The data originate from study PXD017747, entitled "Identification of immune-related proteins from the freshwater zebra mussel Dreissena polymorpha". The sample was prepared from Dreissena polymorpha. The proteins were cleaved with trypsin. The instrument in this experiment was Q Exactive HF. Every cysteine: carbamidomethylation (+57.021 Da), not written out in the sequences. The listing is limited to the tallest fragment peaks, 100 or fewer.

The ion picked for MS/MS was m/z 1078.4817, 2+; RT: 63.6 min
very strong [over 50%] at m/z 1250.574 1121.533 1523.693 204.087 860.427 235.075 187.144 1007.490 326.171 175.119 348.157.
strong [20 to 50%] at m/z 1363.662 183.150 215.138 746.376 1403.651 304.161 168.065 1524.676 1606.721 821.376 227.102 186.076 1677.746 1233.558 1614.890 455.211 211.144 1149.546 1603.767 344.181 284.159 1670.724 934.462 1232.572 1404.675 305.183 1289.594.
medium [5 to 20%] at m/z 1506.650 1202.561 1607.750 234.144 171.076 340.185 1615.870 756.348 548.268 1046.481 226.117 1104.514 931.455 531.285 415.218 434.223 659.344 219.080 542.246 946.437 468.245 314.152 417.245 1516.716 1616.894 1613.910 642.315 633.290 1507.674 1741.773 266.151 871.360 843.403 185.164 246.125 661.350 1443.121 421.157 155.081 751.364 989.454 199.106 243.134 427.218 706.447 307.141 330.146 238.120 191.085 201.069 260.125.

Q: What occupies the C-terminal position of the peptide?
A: Arginine (R).

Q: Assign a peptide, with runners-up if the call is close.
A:
1) TLEAAM[Oxidation]CLENFNSQNIER, probability 90%

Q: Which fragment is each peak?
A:
1250.574 → y10+
1121.533 → y9+
1523.693 → y12+
860.427 → y7+
187.144 → a2+
1007.490 → y8+
326.171 → b3-H2O+
175.119 → y1+
1363.662 → y11+
215.138 → b2+
746.376 → y6+
304.161 → y2+
1606.721 → y13-CH4SO+
1233.558 → y10-NH3+
344.181 → b3+
1670.724 → y13+
1232.572 → y10-H2O+
1506.650 → y12-NH3+
1104.514 → y9-NH3+
531.285 → y4+
415.218 → b4+
659.344 → y5+
219.080 → internal AM[Oxidation]
468.245 → b5-H2O+
417.245 → y3+
642.315 → y5-NH3+
633.290 → b6+
1741.773 → y14+
843.403 → y7-NH3+
421.157 → internal M[Oxidation]CL
243.134 → internal LE
191.085 → internal AM[Oxidation]-CO

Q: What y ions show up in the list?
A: y1, y2, y3, y4, y5, y6, y7, y8, y9, y10, y11, y12, y13 and y14.

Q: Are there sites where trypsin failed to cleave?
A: No missed cleavages.

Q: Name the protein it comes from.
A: Actin-related protein 2/3 complex subunit 4 (DPMN_120424, A0A9D4GJS2), residues 15 to 32.